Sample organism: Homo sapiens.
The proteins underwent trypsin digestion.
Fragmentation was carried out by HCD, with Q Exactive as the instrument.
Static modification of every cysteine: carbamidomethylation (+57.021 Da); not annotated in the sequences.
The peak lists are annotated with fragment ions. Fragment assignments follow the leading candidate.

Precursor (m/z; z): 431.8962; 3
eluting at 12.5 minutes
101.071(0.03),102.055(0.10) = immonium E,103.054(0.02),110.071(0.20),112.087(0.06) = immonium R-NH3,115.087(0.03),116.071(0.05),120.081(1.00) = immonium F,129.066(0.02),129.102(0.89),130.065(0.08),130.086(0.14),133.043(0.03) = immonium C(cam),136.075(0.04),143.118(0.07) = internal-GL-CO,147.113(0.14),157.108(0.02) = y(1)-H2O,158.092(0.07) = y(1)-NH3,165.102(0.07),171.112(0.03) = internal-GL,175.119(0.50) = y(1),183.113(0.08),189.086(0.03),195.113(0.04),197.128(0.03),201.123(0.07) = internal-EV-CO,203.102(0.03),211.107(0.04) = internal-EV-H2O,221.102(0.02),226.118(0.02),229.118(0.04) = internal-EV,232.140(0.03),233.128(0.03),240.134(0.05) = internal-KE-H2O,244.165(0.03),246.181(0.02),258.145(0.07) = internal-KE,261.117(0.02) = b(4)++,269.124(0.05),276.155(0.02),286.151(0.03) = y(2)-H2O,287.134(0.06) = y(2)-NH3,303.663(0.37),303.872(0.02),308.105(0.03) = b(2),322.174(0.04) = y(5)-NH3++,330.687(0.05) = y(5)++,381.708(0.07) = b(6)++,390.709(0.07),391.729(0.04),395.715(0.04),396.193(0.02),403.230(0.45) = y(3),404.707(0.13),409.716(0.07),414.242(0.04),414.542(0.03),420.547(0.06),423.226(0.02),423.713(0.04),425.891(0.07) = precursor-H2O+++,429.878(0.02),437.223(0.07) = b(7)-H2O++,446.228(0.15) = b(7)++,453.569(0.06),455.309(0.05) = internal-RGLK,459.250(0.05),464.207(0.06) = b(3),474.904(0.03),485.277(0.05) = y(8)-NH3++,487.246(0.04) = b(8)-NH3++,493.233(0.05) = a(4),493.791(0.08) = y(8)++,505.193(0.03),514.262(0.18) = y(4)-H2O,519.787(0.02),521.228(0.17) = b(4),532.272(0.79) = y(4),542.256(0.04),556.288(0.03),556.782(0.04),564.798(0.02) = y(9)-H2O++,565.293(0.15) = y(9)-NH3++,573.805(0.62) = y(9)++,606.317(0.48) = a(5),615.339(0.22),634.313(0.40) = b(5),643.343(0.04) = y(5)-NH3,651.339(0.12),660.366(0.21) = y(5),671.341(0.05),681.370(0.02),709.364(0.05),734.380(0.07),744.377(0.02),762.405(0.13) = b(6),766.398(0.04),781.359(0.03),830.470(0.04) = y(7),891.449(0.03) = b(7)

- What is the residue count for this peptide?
  10 residues long.

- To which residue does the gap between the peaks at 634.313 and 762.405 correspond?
  The difference is 128.092, which corresponds to lysine (K), residue mass 128.095.

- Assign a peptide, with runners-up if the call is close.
  FCRGLKEVER
Probability: 99%
Runners-up: n/a

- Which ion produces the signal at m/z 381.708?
  The ion at m/z 381.708 is b(6)++, corresponding to the first 6 residues (FCRGLK), charge 2+.

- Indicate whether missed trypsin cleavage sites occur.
  2 missed: after R3 and K6.

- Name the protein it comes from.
  Creatine kinase S-type, mitochondrial (CKMT2, P17540), residues 287 to 296 (shared; other genes: 1).